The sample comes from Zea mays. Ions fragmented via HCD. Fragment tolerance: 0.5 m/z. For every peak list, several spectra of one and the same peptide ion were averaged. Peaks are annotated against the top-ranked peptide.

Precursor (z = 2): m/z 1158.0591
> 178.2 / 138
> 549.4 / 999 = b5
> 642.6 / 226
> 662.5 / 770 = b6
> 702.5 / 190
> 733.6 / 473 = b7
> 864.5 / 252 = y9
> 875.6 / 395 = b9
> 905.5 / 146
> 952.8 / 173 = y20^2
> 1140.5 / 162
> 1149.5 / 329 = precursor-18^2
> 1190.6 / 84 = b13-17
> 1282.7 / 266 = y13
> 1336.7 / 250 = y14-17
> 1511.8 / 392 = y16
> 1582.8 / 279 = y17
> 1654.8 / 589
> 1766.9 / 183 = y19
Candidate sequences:
1. LVQAHIAAASASSDETGQGDASTK (confidence 90%)
Modifications: none; Calculated monoisotopic mass: 2314.1037 Da; Explained intensity: 77%; Order not shown by the fragments: L1-A4, S10-A11, S12-E15, T16-K24